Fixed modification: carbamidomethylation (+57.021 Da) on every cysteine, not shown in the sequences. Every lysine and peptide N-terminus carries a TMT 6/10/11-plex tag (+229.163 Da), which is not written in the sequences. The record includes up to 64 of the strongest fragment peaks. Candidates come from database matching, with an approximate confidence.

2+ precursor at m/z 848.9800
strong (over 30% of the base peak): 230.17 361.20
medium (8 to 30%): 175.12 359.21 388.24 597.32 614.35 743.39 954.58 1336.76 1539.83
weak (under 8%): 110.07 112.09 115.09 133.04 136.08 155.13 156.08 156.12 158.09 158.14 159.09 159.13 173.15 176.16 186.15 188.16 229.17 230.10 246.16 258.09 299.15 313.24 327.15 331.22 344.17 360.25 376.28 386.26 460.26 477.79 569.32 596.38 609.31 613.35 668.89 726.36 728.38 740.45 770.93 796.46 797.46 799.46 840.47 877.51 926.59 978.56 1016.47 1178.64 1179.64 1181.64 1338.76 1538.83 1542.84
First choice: ETHKPLGDWR 0.99
Theoretical neutral mass: 1695.9462 Da
Error: -0.5 ppm
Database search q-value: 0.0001
From protein: Delta-1-pyrroline-5-carboxylate dehydrogenase, mitochondrial (Aldh4a1, Q8CHT0)
Position in protein: 548-557
Species: Mus musculus
Measured neutral mass: 1695.945 Da
Fragment assignments:
m/z 110.07: imm H
m/z 112.09: imm R-NH3
m/z 158.09: y1-NH3
m/z 159.09: imm W
m/z 175.12: y1
m/z 230.17: whole tag
m/z 331.22: a1
m/z 344.17: y2-NH3
m/z 359.21: b1
m/z 361.20: y2
m/z 460.26: b2
m/z 569.32: a3
m/z 596.38: internal THK
m/z 597.32: b3
m/z 668.89: b8^2
m/z 726.36: y6-NH3
m/z 743.39: y6
m/z 840.47: parent-NH3^2
m/z 926.59: a4
m/z 954.58: b4
m/z 1336.76: b8
m/z 1338.76: y9

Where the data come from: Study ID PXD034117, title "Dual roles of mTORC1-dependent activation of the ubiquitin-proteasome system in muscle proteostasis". The sample comes from Mus musculus. Recorded for this sample: material: skeletal muscle. The digestion used trypsin. Mass spectrometer used: Q Exactive HF.